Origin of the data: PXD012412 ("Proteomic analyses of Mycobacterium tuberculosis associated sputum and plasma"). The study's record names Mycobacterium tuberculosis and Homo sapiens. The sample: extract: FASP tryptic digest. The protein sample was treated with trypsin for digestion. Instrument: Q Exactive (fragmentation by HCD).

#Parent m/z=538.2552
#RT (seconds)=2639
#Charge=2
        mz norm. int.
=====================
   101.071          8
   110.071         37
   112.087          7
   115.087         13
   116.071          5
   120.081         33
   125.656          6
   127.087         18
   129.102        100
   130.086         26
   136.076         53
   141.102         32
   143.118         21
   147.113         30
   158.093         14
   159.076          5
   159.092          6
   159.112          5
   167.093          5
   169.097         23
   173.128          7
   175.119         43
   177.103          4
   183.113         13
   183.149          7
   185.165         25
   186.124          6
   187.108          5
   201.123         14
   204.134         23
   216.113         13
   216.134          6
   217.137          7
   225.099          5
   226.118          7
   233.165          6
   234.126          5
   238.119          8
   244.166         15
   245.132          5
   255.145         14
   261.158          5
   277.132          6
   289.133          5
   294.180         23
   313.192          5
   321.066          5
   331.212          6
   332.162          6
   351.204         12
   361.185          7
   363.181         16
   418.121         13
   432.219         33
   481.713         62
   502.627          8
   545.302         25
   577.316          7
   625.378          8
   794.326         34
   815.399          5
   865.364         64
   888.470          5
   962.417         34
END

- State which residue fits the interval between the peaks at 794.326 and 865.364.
  gap=71.038; residue=alanine (A); residue mass=71.037

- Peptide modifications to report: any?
  Reportable modification: yes; carbamidomethylation on C4, carbamidomethylation on C5 and carbamidomethylation on E7.

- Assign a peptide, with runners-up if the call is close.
    LPAC[Carbamidomethyl]C[Carbamidomethyl]LE[Carbamidomethyl]R (confidence 90%)

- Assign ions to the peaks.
  865.364: y6; 481.713: y7++; 175.119: y1; 794.326: y5; 962.417: y7; 158.093: y1-NH3; 112.087: imm. R-NH3; 183.149: a2; 361.185: y2

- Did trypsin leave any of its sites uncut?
  Missed cleavages: none.

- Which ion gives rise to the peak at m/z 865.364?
  The signal at m/z 865.364 is annotated y6: the last 6 residues (ACCLER), charge 1+.